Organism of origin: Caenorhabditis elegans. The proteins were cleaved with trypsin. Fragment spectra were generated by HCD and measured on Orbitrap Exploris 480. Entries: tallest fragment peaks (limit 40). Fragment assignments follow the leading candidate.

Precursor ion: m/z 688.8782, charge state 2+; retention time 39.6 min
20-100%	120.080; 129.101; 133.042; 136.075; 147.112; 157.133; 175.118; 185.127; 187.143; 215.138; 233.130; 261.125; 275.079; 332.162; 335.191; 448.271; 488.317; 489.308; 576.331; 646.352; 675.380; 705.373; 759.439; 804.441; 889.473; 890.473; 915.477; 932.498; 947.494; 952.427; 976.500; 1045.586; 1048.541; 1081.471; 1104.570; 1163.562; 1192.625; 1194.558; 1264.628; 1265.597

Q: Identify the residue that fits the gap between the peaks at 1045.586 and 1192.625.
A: That is a gap of 147.039, so it matches methionine (M) with oxidation (residue mass 147.035).

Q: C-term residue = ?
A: Lysine, K.

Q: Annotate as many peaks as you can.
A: 147.112 y1, 335.191 y3, 448.271 y4, 576.331 y5, 705.373 y6, 804.441 y7, 932.498 y8, 1045.586 y9, 1192.625 y10, 185.127 b2, 332.162 b3, 129.101 y1-H2O, 915.477 y8-NH3, 157.133 a2, 233.130 LM[Oxidation]-CO internal, 261.125 LM[Oxidation] internal

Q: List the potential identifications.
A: ALM[Oxidation]LQVEQLSTK
Estimated confidence: almost certain, 99%

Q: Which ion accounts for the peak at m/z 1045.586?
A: Ion: y9. m/z: 1045.586. Corresponds to the last 9 residues (LQVEQLSTK), charge 1+.